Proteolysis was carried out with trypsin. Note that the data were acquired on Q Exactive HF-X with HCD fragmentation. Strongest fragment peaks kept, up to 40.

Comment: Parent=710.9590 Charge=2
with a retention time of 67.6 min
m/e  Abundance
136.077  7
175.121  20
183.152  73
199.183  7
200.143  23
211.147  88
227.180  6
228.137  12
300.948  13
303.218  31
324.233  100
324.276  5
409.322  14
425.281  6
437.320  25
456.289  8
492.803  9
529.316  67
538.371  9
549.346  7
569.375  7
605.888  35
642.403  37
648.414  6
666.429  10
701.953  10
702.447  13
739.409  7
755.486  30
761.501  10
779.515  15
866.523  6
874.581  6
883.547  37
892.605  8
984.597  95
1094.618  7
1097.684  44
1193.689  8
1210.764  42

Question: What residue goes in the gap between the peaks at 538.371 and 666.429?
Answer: They sit 128.058 apart, and that matches glutamine (Q) (residue mass 128.059).

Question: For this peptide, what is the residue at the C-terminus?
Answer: That is arginine (R).

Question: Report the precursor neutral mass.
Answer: 1419.903 Da [(m/z − 1.00728) × 2].

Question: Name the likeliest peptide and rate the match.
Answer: PILLTQLLPEKR - secure

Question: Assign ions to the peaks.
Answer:
- y(1), 175.121
- y(2), 303.218
- y(4), 529.316
- y(5), 642.403
- y(6), 755.486
- y(7), 883.547
- y(8), 984.597
- y(8)²⁺, 492.803
- y(9), 1097.684
- y(9)²⁺, 549.346
- y(10), 1210.764
- y(10)²⁺, 605.888
- b(2), 211.147
- b(3), 324.233
- b(4), 437.320
- b(5), 538.371
- b(6), 666.429
- b(7), 779.515
- b(8), 892.605
- y(7)-NH3, 866.523
- b(6)-H2O, 648.414
- b(7)-H2O, 761.501
- b(8)-H2O, 874.581
- a(2), 183.152
- a(4), 409.322
- precursor-H2O²⁺, 701.953
- precursor-NH3²⁺, 702.447
- internal-IL-CO, 199.183
- internal-IL, 227.180
- internal-LLTQ, 456.289

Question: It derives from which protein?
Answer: Carbonic anhydrase (CKN69_10070, A0A5F0MC19, Carnobacterium divergens), residues 163 to 174.

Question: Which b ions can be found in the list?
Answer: b2, b3, b4, b5, b6, b7 and b8.

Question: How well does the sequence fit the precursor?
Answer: Calculated m/z: 710.9479; error: +15.6 ppm.